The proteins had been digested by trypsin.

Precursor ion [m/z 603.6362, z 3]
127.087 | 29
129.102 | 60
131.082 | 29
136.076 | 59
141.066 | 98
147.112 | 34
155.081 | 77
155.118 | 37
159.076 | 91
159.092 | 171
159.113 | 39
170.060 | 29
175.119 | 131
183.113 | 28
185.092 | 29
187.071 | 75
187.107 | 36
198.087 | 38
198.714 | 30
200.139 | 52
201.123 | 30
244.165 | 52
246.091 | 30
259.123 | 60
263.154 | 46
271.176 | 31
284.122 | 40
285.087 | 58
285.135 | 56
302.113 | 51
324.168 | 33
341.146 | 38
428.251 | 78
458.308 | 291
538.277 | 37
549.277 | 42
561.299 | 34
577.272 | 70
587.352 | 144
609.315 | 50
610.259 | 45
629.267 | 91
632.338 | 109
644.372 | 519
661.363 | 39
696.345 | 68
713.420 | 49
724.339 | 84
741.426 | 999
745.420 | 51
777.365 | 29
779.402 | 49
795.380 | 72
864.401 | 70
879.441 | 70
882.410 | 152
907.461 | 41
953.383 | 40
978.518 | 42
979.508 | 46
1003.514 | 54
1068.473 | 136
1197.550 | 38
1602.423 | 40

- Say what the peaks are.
  175.119 is y1; 458.308 is y4; 587.352 is y5; 644.372 is y6; 741.426 is y7; 187.071 is b2; 341.146 is b4; 577.272 is b6; 724.339 is b7; 795.380 is b8; 882.410 is b9; 1068.473 is b11; 271.176 is y2-NH3; 777.365 is b8-H2O; 864.401 is b9-H2O; 159.076 is a2; 549.277 is a6; 696.345 is a7; 127.087 is GP-CO internal; 155.081 is GP internal; 284.122 is ADP internal; 285.135 is HF internal

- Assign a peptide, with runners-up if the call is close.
  ADGPVHFASADPGEGLLR (prob. 0.99)